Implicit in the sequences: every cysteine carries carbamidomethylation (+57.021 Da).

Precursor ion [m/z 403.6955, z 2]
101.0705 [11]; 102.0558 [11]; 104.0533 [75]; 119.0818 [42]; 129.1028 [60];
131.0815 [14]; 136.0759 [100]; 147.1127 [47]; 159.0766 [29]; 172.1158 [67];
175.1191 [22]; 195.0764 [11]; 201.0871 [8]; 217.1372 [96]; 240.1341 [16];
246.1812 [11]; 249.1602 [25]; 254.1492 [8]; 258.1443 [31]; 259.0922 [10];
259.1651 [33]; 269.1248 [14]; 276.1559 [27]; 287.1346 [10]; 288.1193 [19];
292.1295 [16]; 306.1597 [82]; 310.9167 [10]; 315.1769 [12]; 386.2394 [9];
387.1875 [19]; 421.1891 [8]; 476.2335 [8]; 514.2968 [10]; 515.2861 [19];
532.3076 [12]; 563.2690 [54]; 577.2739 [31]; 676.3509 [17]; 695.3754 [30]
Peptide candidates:
- TQGVDMR (confidence 0.99)
Modifications: none | Monoisotopic mass: 805.3752 Da | Precursor mass error: +1.5 ppm | Explained intensity: 22% | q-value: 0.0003 | Protein: Na+/H+ antiporter NhaC family protein (FUT82_14075, A0A0B7GU70) | Protein positions: 188-194 | Neutral mass: 805.376 Da | Residues whose order the peaks leave open: T1-Q2
Matched peaks: {"101.0705": "immonium Q", "104.0533": "immonium M", "175.1191": "y1", "269.1248": "b3-H2O", "287.1346": "b3", "306.1597": "y2", "421.1891": "y3", "577.2739": "y5"}

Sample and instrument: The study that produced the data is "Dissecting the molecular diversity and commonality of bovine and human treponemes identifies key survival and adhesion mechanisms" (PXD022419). Sample conditions: material: cell pellet. Protease used: trypsin. Mass spectrometer: Q Exactive.